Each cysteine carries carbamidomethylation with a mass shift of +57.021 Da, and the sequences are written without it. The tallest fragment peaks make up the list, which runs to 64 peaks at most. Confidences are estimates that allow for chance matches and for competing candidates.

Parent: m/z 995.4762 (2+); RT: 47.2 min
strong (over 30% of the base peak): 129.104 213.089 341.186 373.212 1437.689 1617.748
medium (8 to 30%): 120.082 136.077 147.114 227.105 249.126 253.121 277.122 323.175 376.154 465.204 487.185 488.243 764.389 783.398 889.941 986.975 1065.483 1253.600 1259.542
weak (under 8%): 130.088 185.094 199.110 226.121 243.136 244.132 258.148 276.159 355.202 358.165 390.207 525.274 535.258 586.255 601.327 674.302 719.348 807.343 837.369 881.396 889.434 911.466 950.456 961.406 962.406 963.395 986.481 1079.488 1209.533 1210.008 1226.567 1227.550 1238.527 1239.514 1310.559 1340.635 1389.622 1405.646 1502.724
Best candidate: (pyro)-QTPDKPSPNMFYIDPEK
Assignment confidence: confident, 99%
Other contenders: -
Modified residues: cyclisation to pyroglutamate on the N-terminus | Molecular formula: C90H132N20O29S | Explained intensity: 71% | Bonds covered: 12 of 16 | Protein match: Cadherin-13 (CDH13, P55290) | Organism: Homo sapiens
Annotated peaks: 120.08: imm F, 129.10: y1-H2O, 130.09: y1-NH3, 136.08: imm Y, 147.11: y1, 185.09: a2, 199.11: internal-TP, 213.09: b2, 227.11: internal-PE, 244.13: internal-DK, 258.15: y2-H2O, 276.16: y2, 341.19: internal-PDK, 355.20: y3-H2O, 373.21: y3, 488.24: y4, 525.27: internal-PDKPS, 535.26: b5-H2O, 601.33: y5, 674.30: internal-PSPNMF, 719.35: y12 2+, 764.39: y6, 783.40: y13 2+, 889.43: y15 2+, 889.94: y15 2+ isotope, 911.47: y7, 986.48: precursor-H2O 2+, 986.98: precursor-NH3 2+, 1079.49: b10, 1209.53: b11-NH3, 1226.57: b11, 1253.60: y10, 1340.64: y11, 1389.62: b12, 1437.69: y12, 1502.72: b13, 1617.75: b14

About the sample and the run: This one is from Homo sapiens. The data were collected using HCD fragmentation.